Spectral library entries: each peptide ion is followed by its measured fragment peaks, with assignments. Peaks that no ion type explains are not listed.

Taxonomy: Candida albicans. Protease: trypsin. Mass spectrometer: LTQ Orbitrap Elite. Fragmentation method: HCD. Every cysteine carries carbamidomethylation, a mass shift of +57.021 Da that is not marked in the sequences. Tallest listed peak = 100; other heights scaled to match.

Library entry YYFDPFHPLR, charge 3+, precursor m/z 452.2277
110.07 / 16 [Imm-H]
120.08 / 24 [Imm-F]
136.08 / 100 [Imm-Y]
175.12 / 8 [y1]
183.15 / 2 [int(PL-CO)]
185.09 / 1 [int(DP-CO)]
211.15 / 1 [int(PL)]
213.09 / 1 [int(DP)]
217.13 / 6 [int(PF-CO)]
235.11 / 3 [int(FD-CO)]
245.13 / 2 [int(PF)]
261.66 / 7 [y4 2+]
263.10 / 2 [int(FD)]
285.14 / 2 [int(FH)]
288.20 / 1 [y2]
299.14 / 13 [a2]
327.14 / 1 [b2]
335.20 / 1 [y5 2+]
368.23 / 3 [y3-NH3]
382.19 / 4 [int(PFH)]
383.72 / 10 [y6 2+]
385.26 / 21 [y3]
441.24 / 2 [y7 2+]
505.29 / 1 [y4-NH3]
522.32 / 13 [y4]
669.39 / 6 [y5]
766.44 / 17 [y6]
881.47 / 2 [y7]
Match confidence: 0.99

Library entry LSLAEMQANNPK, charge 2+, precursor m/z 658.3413
101.07 / 9 [Imm-Q]
102.06 / 7 [Imm-E]
104.05 / 9 [Imm-M]
129.10 / 12 [y1-H2O]
130.09 / 7 [y1-NH3]
147.11 / 18 [y1]
157.13 / 25 [int(LA-CO)]
173.09 / 8 [int(AE-CO)]
173.13 / 86 [a2]
183.11 / 22 [b2-H2O]
185.13 / 37 [int(LA)]
200.10 / 7 [int(QA)]
201.09 / 28 [int(AE)]
201.12 / 100 [b2]
226.16 / 12 [y2-H2O]
227.14 / 5 [y2-NH3]
244.17 / 71 [y2]
254.15 / 6 [int(SLA-H2O)]
260.11 / 19 [int(MQ)]
272.16 / 24 [int(SLA)]
296.16 / 7 [int(LAE-H2O)]
296.20 / 79 [b3-H2O]
314.17 / 24 [int(LAE)]
314.21 / 19 [b3]
331.14 / 5 [int(MQA)]
332.13 / 6 [int(AEM)]
341.19 / 11 [y3-NH3]
357.25 / 7 [a4]
358.21 / 32 [y3]
371.14 / 8 [int(EMQ-H2O)]
385.25 / 10 [b4]
389.15 / 6 [int(EMQ)]
401.21 / 14 [int(SLAE)]
428.19 / 4 [int(QANN)]
455.23 / 12 [y4-NH3]
460.19 / 8 [int(AEMQ)]
472.25 / 30 [y4]
514.29 / 5 [b5]
526.27 / 10 [y5-NH3]
543.29 / 63 [y5]
654.33 / 26 [y6-NH3]
671.35 / 57 [y6]
802.39 / 75 [y7]
913.42 / 9 [y8-H2O]
914.41 / 13 [y8-NH3]
931.44 / 70 [y8]
1002.47 / 79 [y9]
1115.56 / 17 [y10]
1202.59 / 16 [y11]
Match confidence: 0.99

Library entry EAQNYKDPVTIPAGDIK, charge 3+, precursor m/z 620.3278
101.07 / 13 [Imm-Q]
102.06 / 6 [a1]
129.10 / 80 [y1-H2O]
130.09 / 12 [y1-NH3]
136.08 / 32 [Imm-Y]
147.11 / 32 [y1]
173.09 / 9 [a2]
183.08 / 10 [b2-H2O]
201.09 / 4 [b2]
226.12 / 9 [int(PAG)]
244.09 / 4 [int(AGD)]
260.20 / 30 [y2]
280.17 / 5 [int(PVT-H2O)]
298.18 / 5 [int(PVT)]
300.67 / 15 [y6 2+]
311.14 / 11 [b3-H2O]
341.15 / 56 [int(PAGD)]
357.22 / 4 [y7 2+]
425.18 / 6 [b4-H2O]
432.25 / 8 [y4]
454.23 / 14 [int(PAGDI)]
503.29 / 9 [y5]
521.23 / 4 [int(NYKD)]
582.33 / 4 [y6-H2O]
588.24 / 7 [b5-H2O]
600.34 / 100 [y6]
606.25 / 4 [b5]
713.42 / 8 [y7]
814.47 / 20 [y8]
831.37 / 20 [b7-H2O]
849.38 / 14 [b7]
946.43 / 4 [b8]
1045.51 / 4 [b9]
1128.54 / 5 [b10-H2O]
Match confidence: 0.99

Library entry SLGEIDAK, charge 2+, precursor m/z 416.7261
101.11 / 2 [Imm-K]
102.06 / 4 [Imm-E]
129.10 / 32 [y1-H2O]
130.09 / 15 [y1-NH3]
143.12 / 3 [int(LG-CO)]
147.11 / 27 [y1]
159.08 / 4 [int(GE-CO)]
171.11 / 3 [int(LG)]
173.13 / 100 [a2]
183.11 / 2 [b2-H2O]
187.07 / 9 [int(GE)]
200.14 / 3 [y2-H2O]
201.12 / 14 [b2]
218.15 / 22 [y2]
229.12 / 4 [int(ID)]
240.14 / 2 [b3-H2O]
258.15 / 3 [b3]
300.16 / 4 [int(LGE)]
315.17 / 2 [y3-H2O]
333.18 / 10 [y3]
446.26 / 6 [y4]
575.31 / 2 [y5]
632.33 / 29 [y6]
Match confidence: 0.99